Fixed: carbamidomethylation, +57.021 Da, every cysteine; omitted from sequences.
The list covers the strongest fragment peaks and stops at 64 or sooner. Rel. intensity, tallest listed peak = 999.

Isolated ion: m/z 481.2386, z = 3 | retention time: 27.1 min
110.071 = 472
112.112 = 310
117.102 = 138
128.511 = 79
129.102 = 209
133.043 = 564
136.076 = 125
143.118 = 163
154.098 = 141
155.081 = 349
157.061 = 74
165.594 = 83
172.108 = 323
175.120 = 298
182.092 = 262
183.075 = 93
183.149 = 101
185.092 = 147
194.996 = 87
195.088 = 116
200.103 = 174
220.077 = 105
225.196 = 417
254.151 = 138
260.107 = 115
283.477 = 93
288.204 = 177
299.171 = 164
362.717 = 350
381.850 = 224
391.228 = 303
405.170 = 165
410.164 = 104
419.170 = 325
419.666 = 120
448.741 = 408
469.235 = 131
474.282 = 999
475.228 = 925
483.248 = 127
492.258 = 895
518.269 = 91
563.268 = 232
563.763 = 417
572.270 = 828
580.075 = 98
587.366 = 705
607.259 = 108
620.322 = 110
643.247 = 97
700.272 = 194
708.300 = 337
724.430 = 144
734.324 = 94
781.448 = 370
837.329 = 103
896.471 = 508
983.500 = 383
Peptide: QAVCSN[Deamidated]GHIWLR [secure]
Modified residues: deamidation on N6 | Monoisotopic mass: 1440.6932 Da | Precursor mass error: +0.5 ppm | Share of listed intensity explained: 74% | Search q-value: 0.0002 | Source protein: General transcription factor 3C polypeptide 4 (GTF3C4, Q9UKN8) | Protein positions: 761-772 | Organism: Homo sapiens | Precursor neutral mass: 1440.694 Da | Order not shown by the fragments: Q1-A2
Fragment ions:
| m/z | ion |
|---|---|
| 175.120 | y1 |
| 288.204 | y2 |
| 474.282 | y3 |
| 587.366 | y4 |
| 724.430 | y5 |
| 362.717 | y5^2+ |
| 781.448 | y6 |
| 391.228 | y6^2+ |
| 896.471 | y7 |
| 448.741 | y7^2+ |
| 983.500 | y8 |
| 492.258 | y8^2+ |
| 572.270 | y9^2+ |
| 381.850 | y9^3+ |
| 200.103 | b2 |
| 299.171 | b3 |
| 483.248 | y8-H2O^2+ |
| 563.268 | y9-H2O^2+ |
| 563.763 | y9-NH3^2+ |
| 182.092 | b2-H2O |
| 183.075 | b2-NH3 |
| 643.247 | b6-H2O |
| 700.272 | b7-H2O |
| 837.329 | b8-H2O |
| 419.170 | b8-H2O^2+ |
| 419.666 | b8-NH3^2+ |
| 172.108 | a2 |
| 475.228 | prec-H2O^3+ |
| 195.088 | internal-GH |
| 260.107 | internal-VC |
| 110.071 | immonium H |
| 133.043 | immonium C(cam) |

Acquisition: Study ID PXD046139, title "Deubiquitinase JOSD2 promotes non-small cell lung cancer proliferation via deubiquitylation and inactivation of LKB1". Taxon: Homo sapiens. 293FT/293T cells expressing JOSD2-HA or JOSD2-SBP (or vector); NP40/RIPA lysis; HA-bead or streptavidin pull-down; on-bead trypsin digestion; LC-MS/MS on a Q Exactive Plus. Sample details: material: cell lysate affinity pull-down. The sample was digested using trypsin. Spectra were acquired by HCD fragmentation; the instrument was Q Exactive Plus.